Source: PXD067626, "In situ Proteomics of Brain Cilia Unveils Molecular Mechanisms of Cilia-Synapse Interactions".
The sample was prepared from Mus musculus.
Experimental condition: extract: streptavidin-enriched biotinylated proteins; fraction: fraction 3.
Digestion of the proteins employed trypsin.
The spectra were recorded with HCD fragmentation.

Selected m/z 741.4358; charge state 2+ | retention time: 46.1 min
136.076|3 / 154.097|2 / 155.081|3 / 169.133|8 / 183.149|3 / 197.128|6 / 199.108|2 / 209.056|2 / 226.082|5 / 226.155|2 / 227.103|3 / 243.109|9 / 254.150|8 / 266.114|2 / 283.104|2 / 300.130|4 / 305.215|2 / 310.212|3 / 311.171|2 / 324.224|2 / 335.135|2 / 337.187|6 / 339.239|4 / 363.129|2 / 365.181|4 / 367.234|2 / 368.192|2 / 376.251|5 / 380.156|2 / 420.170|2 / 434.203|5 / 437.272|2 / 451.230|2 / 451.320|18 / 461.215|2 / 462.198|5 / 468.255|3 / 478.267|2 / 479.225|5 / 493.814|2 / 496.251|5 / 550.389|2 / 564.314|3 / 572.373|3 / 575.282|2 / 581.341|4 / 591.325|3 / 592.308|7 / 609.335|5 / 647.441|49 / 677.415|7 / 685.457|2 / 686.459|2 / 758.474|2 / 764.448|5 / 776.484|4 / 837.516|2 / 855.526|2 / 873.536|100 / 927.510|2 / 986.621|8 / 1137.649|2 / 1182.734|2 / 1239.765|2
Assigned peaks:
mz,ion
155.081,internal-GP
169.133,internal-PV-CO
197.128,internal-PV
199.108,internal-PE-CO
226.082,b2-NH3
227.103,internal-PE
243.109,b2
254.150,internal-GPV
283.104,b3-NH3
300.130,b3
305.215,intact tag
310.212,internal-PVI
367.234,internal-GPVI
380.156,b4-NH3
437.272,y5++
451.320,y1
468.255,a5
479.225,b5-NH3
493.814,y6++
496.251,b5
550.389,y2
581.341,a6
591.325,b6-H2O
592.308,b6-NH3
609.335,b6
647.441,y3
758.474,y4-H2O
776.484,y4
855.526,y5-H2O
873.536,y5
986.621,y6
1182.734,y8
1239.765,y9
Interpretation: NQGPVIPEPVK[TMTpro]
Estimated probability: 99%
Mods: a TMTpro tag on K11
Calculated monoisotopic mass: 1480.8574 Da
Error: -0.3 ppm
Backbone bonds with an ion: 8 of 10
Taxon: Mus musculus
Measured neutral mass: 1480.857 Da
Order not shown by the fragments: N1-Q2, P4-V5